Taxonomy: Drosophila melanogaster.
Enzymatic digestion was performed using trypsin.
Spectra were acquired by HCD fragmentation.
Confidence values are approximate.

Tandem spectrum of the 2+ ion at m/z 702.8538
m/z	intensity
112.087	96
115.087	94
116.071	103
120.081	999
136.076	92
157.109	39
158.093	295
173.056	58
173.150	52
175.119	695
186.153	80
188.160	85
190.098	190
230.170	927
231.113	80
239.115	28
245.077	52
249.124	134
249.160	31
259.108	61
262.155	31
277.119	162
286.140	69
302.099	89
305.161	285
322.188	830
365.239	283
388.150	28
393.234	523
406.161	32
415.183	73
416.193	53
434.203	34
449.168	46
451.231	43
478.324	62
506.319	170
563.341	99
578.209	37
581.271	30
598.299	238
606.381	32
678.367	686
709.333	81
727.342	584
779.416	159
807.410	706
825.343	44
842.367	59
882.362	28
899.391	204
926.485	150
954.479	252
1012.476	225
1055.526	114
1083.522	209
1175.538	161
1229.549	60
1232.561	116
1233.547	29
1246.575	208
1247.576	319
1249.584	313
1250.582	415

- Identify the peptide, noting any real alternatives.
  (+229.16)-YIGDEFEFR [99%]

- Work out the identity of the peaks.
  112.087  imm(R-NH3)
120.081  imm(F)
136.076  imm(Y)
157.109  y1-H2O+
158.093  y1-NH3+
173.056  int. GD
175.119  y1+
230.170  intact tag
245.077  int. DE
249.124  int. EF-CO
259.108  int. EF-H2O
277.119  int. EF
286.140  int. IGD
302.099  int. GDE
305.161  y2-NH3+
322.188  y2+
365.239  a1+
388.150  int. EFE-H2O
393.234  b1+
406.161  int. EFE
415.183  int. IGDE
434.203  y3-NH3+
449.168  int. GDEF
451.231  y3+
478.324  a2+
506.319  b2+
563.341  b3+
581.271  y4-NH3+
598.299  y4+
678.367  b4+
709.333  y5-H2O+
727.342  y5+
779.416  a5+
807.410  b5+
825.343  y6-NH3+
842.367  y6+
882.362  y7-NH3+
899.391  y7+
926.485  a6+
954.479  b6+
1012.476  y8+
1055.526  a7+
1083.522  b7+

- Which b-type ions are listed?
  b1, b2, b3, b4, b5, b6 and b7.